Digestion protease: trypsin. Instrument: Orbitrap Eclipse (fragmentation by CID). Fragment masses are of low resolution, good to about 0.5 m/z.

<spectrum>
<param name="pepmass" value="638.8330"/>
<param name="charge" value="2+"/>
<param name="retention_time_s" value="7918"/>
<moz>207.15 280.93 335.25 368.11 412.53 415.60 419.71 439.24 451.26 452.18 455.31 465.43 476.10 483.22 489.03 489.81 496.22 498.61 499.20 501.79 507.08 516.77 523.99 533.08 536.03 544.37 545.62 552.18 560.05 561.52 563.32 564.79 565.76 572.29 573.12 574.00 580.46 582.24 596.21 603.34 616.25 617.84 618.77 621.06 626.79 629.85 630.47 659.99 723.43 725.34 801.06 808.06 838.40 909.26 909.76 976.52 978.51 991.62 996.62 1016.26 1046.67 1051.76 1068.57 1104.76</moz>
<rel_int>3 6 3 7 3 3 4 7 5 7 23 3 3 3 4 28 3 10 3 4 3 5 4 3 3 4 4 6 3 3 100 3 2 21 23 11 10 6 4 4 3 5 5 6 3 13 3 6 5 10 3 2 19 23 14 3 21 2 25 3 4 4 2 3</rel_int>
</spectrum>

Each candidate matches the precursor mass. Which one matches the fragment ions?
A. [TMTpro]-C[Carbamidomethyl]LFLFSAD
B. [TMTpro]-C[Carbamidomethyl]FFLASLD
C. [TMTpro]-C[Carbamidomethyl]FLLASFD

[TMTpro]-C[Carbamidomethyl]FLLASFD, listed as C. Compare the matched b and y ions: 5 for A, 1 for B and 9 for C.

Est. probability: 98%
Peaks accounted for: y2 280.93, y3 368.11, y4 439.24, y5 552.18, precursor-H2O²⁺ 629.85, b3 725.34, b4 838.40, b5 909.26, b6-H2O 978.51, b6 996.62